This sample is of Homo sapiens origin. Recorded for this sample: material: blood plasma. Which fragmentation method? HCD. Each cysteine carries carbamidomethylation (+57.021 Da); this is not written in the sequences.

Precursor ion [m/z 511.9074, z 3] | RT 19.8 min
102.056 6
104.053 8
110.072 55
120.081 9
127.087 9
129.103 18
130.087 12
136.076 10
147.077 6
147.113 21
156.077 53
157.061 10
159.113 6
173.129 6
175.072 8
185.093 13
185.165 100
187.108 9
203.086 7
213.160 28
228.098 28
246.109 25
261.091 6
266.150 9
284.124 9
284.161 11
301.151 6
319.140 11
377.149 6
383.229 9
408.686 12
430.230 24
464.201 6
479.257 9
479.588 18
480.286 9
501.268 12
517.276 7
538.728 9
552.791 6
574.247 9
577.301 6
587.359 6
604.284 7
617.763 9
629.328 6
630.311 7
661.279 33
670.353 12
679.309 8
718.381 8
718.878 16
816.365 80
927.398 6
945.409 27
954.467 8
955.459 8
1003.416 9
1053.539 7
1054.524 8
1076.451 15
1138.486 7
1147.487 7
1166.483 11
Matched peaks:
m/z 156.077: y1
m/z 319.140: y2
m/z 604.284: y4
m/z 816.365: y6
m/z 408.686: y6++
m/z 945.409: y7
m/z 1076.451: y8
m/z 538.728: y8++
m/z 1147.487: y9
m/z 574.247: y9++
m/z 617.763: y10++
m/z 661.279: y11++
m/z 213.160: b2
m/z 927.398: y7-H2O
m/z 464.201: y7-H2O++
m/z 185.165: a2
m/z 147.077: int(SS-CO)
m/z 157.061: int(SS-H2O)
m/z 159.113: int(VS-CO)
m/z 175.072: int(SS)
m/z 187.108: int(VS)
m/z 203.086: int(AM)
m/z 228.098: int(SSA-H2O)
m/z 246.109: int(SSA)
m/z 261.091: int(ME)
m/z 377.149: int(SSAM)
m/z 102.056: imm E
m/z 104.053: imm M
m/z 110.072: imm H
m/z 136.076: imm Y
Interpretation: IVSSAMEPDREYH - firm
Mods: none; Elemental formula: C65H100N18O23S; Calculated monoisotopic mass: 1532.6929 Da; Precursor error: +4.8 ppm; Share of listed intensity explained: 64%; Cleavages seen: 9 of 12; From protein: Complement factor H (CFH, P08603); Organism: Homo sapiens; Residues whose order the peaks leave open: I1-V2, P8-D9, R10-E11